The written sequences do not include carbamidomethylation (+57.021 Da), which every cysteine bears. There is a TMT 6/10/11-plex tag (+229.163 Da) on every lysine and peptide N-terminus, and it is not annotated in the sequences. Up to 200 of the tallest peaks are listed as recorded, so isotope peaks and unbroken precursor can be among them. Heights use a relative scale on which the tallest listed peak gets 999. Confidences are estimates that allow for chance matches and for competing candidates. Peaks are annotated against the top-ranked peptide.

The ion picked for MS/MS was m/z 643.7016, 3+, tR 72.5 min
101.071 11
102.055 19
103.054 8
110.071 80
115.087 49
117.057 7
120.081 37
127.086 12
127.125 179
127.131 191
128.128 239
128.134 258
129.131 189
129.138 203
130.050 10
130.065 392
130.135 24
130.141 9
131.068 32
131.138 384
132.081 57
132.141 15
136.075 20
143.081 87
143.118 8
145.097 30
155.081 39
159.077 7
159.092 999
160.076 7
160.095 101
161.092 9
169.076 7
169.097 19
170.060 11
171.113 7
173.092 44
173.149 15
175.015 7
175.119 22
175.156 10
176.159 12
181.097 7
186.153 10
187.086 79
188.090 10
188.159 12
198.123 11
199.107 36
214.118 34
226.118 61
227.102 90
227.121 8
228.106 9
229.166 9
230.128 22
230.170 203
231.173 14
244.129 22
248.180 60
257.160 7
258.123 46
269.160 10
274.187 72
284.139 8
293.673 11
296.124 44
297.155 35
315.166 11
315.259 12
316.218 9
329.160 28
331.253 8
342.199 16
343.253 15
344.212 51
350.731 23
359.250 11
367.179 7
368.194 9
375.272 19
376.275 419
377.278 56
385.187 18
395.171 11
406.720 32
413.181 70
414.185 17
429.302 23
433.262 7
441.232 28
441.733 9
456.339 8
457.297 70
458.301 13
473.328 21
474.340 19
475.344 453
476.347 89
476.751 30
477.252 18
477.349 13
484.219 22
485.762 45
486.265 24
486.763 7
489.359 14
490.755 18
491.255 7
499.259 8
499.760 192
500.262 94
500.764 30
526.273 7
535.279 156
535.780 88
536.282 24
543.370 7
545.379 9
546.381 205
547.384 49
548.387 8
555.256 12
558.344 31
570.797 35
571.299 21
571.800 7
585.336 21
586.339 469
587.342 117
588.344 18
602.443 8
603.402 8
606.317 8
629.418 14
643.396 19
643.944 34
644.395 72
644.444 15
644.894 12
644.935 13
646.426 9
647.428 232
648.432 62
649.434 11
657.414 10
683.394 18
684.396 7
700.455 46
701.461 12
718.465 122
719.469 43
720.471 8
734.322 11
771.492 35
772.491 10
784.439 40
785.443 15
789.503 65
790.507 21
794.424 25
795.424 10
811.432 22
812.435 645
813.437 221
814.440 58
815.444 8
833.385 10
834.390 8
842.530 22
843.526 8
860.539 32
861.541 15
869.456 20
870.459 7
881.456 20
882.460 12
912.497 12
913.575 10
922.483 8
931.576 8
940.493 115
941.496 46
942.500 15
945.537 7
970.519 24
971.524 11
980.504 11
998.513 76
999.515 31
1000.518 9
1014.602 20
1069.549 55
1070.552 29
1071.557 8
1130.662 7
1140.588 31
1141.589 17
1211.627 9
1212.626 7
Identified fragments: y1 +K = 376.275, y2 +V = 475.344, y3 +A = 546.381, y4 +T = 647.428, y5 +A = 718.465, y6 +A = 789.503, y7 +A = 860.539, y8 +A = 931.576, b1 +N = 344.212, b2 +L = 457.297, b3 +E = 586.339, b4 +P = 683.394, b5 +E = 812.435, b6 +W = 998.513, b7 +A = 1069.549, b8 +A = 1140.588, b9 +A = 1211.627, y1-NH3 = 359.250, y4-H2O = 629.418, y5-H2O = 700.455, y5-H2O 2+ = 350.731, y6-H2O = 771.492, y7-H2O = 842.530, y13-H2O 2+ = 784.439, b5-H2O = 794.424, b6-H2O = 980.504, a1 = 316.218, a2 = 429.302, a3 = 558.344, a6 = 970.519, internal AA-CO = 115.087, internal AA = 143.081, internal AV-CO = 143.118, internal AT-CO = 145.097, internal AT-H2O = 155.081, internal AV = 171.113, internal AT = 173.092, internal EP-CO = 199.107, internal AAA = 214.118, internal AAT-H2O = 226.118, internal EP = 227.102, internal WA-CO = 230.128, internal AAT = 244.129, internal WA = 258.123, internal AAAT = 315.166, internal WAA = 329.160, internal PEW-H2O = 395.171, internal PEW = 413.181, internal PEWA = 484.219, internal PEWAA = 555.256, imm E = 102.055, imm W = 159.092, whole tag = 230.170, tag reporter = 127.125, tag reporter = 127.131, tag reporter = 128.128, tag reporter = 128.134, tag reporter = 129.131, tag reporter = 129.138, tag reporter = 130.135, tag reporter = 130.141, tag reporter = 131.138, tag reporter M+1 = 132.141, imm W M+1 = 160.095, internal AAT-H2O M+1 = 227.121, internal EP M+1 = 228.106, whole tag M+1 = 231.173, y1 M+1 = 377.278, internal PEW M+1 = 414.185, b2 M+1 = 458.301, y2 M+1 = 476.347, y2 M+2 = 477.349, y3 M+1 = 547.384, y3 M+2 = 548.387, b3 M+1 = 587.342, b3 M+2 = 588.344, y4 M+1 = 648.432, y4 M+2 = 649.434, b4 M+1 = 684.396, y5-H2O M+1 = 701.461, y5 M+1 = 719.469, y5 M+2 = 720.471, y6-H2O M+1 = 772.491, y6 M+1 = 790.507, b5-H2O M+1 = 795.424, b5 M+1 = 813.437, b5 M+2 = 814.440, b5 M+3 = 815.444, y7-H2O M+1 = 843.526, y7 M+1 = 861.541, a6 M+1 = 971.524, b6 M+1 = 999.515, b6 M+2 = 1000.518, b7 M+1 = 1070.552, b7 M+2 = 1071.557, b8 M+1 = 1141.589, b9 M+1 = 1212.626
Best match: NLEPEWAAAATAVK (very strong, 99%)
Chemical formula: C82[13C]8H143N19[15N]2O25 | Calculated mass: 1928.0773 Da | Error: +2.9 ppm | Backbone bonds with an ion: 13 of 13 | Source protein: Protein disulfide-isomerase A6 (PDIA6, A0A669DLG5) | Species: Oreochromis niloticus | Neutral mass: 1928.083 Da | Order not shown by the fragments: none

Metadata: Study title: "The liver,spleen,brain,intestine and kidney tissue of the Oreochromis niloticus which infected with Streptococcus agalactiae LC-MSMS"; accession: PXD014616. Organism(s): Oreochromis niloticus niloticus. Sample conditions: fraction: 10. Digested with trypsin. These are HCD spectra acquired on Q Exactive.